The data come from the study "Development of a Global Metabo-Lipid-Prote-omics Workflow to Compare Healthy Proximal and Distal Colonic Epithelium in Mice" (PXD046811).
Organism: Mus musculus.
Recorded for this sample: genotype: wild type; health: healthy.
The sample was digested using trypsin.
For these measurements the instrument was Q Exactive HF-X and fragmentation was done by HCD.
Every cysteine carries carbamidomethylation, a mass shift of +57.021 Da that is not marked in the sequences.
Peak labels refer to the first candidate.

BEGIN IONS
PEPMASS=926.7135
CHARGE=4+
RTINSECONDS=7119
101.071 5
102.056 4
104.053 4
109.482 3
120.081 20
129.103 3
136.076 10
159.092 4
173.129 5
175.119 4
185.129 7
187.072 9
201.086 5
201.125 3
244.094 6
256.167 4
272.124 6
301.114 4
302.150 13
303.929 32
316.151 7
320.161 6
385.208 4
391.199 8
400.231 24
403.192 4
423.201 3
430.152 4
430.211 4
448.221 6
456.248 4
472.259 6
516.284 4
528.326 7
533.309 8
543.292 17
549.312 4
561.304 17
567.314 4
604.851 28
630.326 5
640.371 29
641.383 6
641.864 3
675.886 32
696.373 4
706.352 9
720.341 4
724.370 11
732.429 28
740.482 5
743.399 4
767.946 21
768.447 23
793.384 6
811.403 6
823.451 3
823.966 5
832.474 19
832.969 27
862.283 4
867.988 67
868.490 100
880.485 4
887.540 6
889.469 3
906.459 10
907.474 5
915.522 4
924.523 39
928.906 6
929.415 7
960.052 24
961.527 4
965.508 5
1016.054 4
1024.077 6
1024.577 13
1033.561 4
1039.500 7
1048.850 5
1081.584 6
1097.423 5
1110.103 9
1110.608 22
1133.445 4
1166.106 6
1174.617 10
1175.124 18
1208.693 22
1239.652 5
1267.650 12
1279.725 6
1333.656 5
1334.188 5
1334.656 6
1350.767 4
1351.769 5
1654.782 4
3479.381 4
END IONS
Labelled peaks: y1 +R 175.12, y3 +PQ 400.23, y4 +K 528.33, y6 +VL 740.48, y7 +F 887.54, y10 +PSH 1208.69, y10^2 604.85, y11 +A 1279.73, y11^2 640.37, y12 +A 1350.77, y12^2 675.89, y13^2 +L 732.43, y14^2 +A 767.95, y15^2 +E 832.47, y16^2 +A 867.99, y17^2 +I 924.52, y18^2 +A 960.05, y19^2 +Q 1024.08, y20^2 +D 1081.58, y21^2 +G 1110.10, y22^2 +E 1174.62, y24^2 +GE 1267.65, b3 +ATF 320.16, b4 +A 391.20, b5 +G 448.22, b6 +L 561.30, b7 +Y 724.37, b8 +S 811.40, b10 +LD 1039.50, y15-H2O^2 823.45, y15-NH3^2 823.97, y17-H2O^2 915.52, y22-NH3^2 1166.11, b3-H2O 302.15, b5-H2O 430.21, b6-H2O 543.29, b7-H2O 706.35, b8-H2O 793.38, a6 533.31, a7 696.37, internal SL-CO 173.13, internal AI 185.13, internal GE 187.07, internal AE 201.09, internal SL 201.13, internal DQ 244.09, internal AIA 256.17, internal AEA 272.12, internal GDQ 301.11, internal SLD 316.15, internal AIAE 385.21, Imm-Q 101.07, Imm-E 102.06, Imm-M 104.05, Imm-F 120.08, Imm-Y 136.08, y14^2 isotope 768.45, y15^2 isotope 832.97, y16^2 isotope 868.49, y19^2 isotope 1024.58, y21^2 isotope 1110.61, y22^2 isotope 1175.12, y12 isotope 1351.77
Leading candidate: ATFAGLYSLDMGEEGDQAIAEALAAPSHFVLKPQR, very strong, 99%
PTMs: none
Measured neutral mass: 3702.825 Da
Order taken from the database: A1-F3, L9-D10, G12-E13, P26-H28, V30-L31, P33-Q34